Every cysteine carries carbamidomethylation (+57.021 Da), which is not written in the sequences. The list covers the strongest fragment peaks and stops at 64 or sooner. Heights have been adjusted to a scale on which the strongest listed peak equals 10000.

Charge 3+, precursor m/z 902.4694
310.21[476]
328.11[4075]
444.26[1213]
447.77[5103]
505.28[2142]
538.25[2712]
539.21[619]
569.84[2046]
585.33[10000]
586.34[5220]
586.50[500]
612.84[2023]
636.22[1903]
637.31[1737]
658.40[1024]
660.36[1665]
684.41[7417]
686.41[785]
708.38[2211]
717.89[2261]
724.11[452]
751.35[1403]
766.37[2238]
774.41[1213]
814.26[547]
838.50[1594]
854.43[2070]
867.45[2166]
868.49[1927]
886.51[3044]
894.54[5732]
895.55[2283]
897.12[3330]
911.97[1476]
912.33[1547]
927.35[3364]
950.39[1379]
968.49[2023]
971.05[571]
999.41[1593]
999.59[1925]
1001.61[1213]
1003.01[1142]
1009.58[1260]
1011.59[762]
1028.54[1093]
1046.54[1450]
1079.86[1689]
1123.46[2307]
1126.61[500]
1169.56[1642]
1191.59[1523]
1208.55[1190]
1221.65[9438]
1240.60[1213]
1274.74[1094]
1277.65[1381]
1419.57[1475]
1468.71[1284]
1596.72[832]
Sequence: VLLSICSLLCDPNPDNPLVPEIAR [0.60]; anything else [0.40]
Matched peaks:
| m/z | ion |
|---|---|
| 585.33 | y5 |
| 684.41 | y6 |
| 894.54 | y8 |
| 447.77 | y8^2 |
| 886.51 | b8 |
| 868.49 | b8-H2O |
| 999.59 | b9 |
| 1468.71 | b13-NH3 |
| 310.21 | internal-PLV |

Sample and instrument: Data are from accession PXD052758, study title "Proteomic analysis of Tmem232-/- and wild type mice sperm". Organism of origin: Mus musculus. Digestion enzyme: trypsin. For these measurements the instrument was timsTOF Pro. These are deconvoluted peaks, so an ion of higher charge, the precursor included, can appear at its 1+ m/z.